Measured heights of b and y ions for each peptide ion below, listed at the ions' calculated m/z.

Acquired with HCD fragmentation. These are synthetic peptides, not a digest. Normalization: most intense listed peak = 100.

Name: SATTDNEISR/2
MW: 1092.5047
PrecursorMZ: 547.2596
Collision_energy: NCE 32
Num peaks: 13
159.076 49 b2
175.119 7 y1
260.124 17 b3
262.151 26 y2
375.235 27 y3
417.701 6 y7++
468.225 9 y8++
504.278 17 y4
618.321 55 y5
733.348 93 y6
834.395 100 y7
935.443 79 y8
1006.480 1 y9

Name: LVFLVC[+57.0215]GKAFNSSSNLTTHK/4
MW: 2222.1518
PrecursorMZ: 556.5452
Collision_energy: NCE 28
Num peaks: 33
147.113 4 y1
213.160 52 b2
284.172 3 y2
300.179 1 y5++
357.201 2 y6++
360.228 18 b3
385.219 4 y3
400.717 3 y7++
444.233 5 y8++
473.312 2 b4
486.267 12 y4
487.749 4 y9++
544.770 4 y10++
551.267 11 y15+++
584.290 40 y16+++
599.351 7 y5
621.984 22 y17+++
653.823 2 y12++
671.007 100 y18+++
704.030 8 y19+++
712.374 3 b13++
713.394 8 y6
717.870 2 y13++
746.381 17 y14++
800.426 14 y7
826.396 55 y15++
875.931 71 y16++
887.458 8 y8
932.473 13 y17++
974.490 4 y9
1088.533 2 y10
1235.601 2 y11
1306.639 1 y12

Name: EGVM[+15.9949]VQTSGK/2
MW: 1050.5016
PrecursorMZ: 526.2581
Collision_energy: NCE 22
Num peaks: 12
147.113 26 y1
187.071 10 b2
204.134 22 y2
286.140 18 b3
291.166 37 y3
383.692 31 y7++
392.214 74 y4
433.226 27 y8++
461.737 12 y9++
520.273 100 y5
619.341 78 y6
766.376 52 y7

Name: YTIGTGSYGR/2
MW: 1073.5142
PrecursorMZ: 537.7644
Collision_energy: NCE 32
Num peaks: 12
175.119 3 y1
232.140 2 y2
265.118 24 b2
320.656 1 y6++
395.204 3 y3
435.224 1 b4
482.236 4 y4
539.257 22 y5
640.305 20 y6
697.326 100 y7
810.410 65 y8
911.458 15 y9

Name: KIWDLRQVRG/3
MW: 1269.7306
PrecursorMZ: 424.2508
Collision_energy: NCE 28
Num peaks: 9
242.186 1 b2
331.209 1 y3
364.730 100 y6++
422.243 2 y7++
459.267 2 y4
515.283 56 y8++
543.293 13 b4
571.825 58 y9++
598.357 1 b9++

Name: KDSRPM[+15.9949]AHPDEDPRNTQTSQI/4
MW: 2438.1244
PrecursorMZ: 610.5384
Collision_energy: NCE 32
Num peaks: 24
132.102 20 y1
244.129 4 b2
244.135 4 b4++
260.160 4 y2
331.161 1 b3
347.193 2 y3
465.870 4 b12+++
470.227 17 b8++
487.262 2 b4
522.775 2 y9++
576.267 5 b10++
580.289 1 y10++
621.952 3 b16+++
640.788 2 b11++
664.638 24 b17+++
698.302 100 b12++
727.331 27 b19+++
732.675 3 y19+++
770.017 14 b20+++
771.017 2 y20+++
802.388 2 b7
939.447 11 b8
996.453 2 b17++
1090.493 2 b19++

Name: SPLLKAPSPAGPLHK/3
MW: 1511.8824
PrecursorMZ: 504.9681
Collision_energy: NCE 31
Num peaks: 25
147.113 34 y1
185.092 49 b2
276.169 7 y5++
284.172 16 y2
298.176 28 b3
354.226 19 b7++
360.214 100 y7++
397.742 18 b8++
411.260 15 b4
446.269 13 b9++
452.256 11 y9++
487.775 9 y10++
494.309 9 y4
539.355 11 b5
551.330 54 y5
551.822 28 y11++
608.364 29 y12++
610.392 34 b6
622.367 50 y6
664.906 40 y13++
719.420 67 y7
794.477 24 b8
806.452 11 y8
903.505 30 y9
974.542 12 y10

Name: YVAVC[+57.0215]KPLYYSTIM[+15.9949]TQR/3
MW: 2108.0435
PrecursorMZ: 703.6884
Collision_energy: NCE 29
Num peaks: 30
175.119 9 y1
263.139 80 b2
303.178 4 y2
332.676 8 y5++
334.176 42 b3
383.200 4 y6++
404.225 13 y3
433.245 4 b4
508.247 4 y8++
551.261 32 y4
593.275 3 b5
664.345 23 y5
694.848 11 y11++
721.370 2 b6
758.895 14 y12++
765.392 27 y6
838.910 20 y13++
852.424 52 y7
853.420 16 b14++
888.445 13 y14++
923.963 100 y15++
931.507 9 b8
973.497 8 y16++
1015.488 25 y8
1094.570 11 b9
1178.551 13 y9
1257.634 4 b10
1291.635 4 y10
1388.688 69 y11
1516.783 3 y12

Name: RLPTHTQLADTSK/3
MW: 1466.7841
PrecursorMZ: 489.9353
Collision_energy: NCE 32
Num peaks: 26
147.113 53 y1
234.145 37 y2
270.192 17 b2
303.180 55 b5++
335.193 75 y3
353.703 46 b6++
367.245 2 b3
417.733 94 b7++
432.227 7 y8++
450.219 17 y4
468.293 85 b4
474.275 65 b8++
509.793 33 b9++
521.257 42 y5
567.307 100 b10++
599.807 22 y11++
605.352 52 b5
617.831 12 b11++
634.341 69 y6
661.347 7 b12++
706.399 14 b6
762.399 26 y7
834.458 10 b7
863.447 44 y8
1018.579 4 b9
1133.606 3 b10